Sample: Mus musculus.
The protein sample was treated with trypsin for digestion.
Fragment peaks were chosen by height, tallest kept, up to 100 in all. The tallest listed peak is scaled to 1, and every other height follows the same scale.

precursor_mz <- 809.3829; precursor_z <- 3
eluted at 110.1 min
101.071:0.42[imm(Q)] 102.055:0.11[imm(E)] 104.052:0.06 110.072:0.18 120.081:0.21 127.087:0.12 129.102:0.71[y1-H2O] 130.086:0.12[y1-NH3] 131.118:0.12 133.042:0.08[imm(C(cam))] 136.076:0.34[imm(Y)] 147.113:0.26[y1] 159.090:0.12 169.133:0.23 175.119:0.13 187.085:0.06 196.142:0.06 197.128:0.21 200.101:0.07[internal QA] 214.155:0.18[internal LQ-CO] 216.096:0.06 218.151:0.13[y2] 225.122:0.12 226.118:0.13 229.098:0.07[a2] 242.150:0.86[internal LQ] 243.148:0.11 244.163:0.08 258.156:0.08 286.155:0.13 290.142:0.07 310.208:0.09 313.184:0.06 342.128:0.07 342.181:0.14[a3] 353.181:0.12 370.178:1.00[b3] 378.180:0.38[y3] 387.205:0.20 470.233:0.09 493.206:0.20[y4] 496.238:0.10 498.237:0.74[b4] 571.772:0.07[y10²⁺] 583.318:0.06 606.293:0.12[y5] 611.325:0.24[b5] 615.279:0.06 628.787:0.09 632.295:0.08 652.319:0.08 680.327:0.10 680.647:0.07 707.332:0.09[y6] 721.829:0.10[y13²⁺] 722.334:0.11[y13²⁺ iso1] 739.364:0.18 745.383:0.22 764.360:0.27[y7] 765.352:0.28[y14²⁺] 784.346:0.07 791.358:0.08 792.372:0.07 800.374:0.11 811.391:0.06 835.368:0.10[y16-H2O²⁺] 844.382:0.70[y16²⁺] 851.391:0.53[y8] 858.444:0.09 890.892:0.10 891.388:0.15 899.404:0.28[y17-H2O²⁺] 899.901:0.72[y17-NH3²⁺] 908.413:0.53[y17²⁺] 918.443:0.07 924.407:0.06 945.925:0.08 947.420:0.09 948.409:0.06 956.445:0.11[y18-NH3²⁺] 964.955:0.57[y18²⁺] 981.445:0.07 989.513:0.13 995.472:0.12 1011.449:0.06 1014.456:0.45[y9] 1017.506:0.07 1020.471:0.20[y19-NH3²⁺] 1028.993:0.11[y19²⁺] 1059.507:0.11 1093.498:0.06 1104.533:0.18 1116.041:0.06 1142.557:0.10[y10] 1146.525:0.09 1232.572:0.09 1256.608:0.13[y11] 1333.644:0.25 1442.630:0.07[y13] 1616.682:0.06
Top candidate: C(pyrocam)LLQIQASSGENKYSGTLDC(cam)AK (70%); alternatively none of these (30%)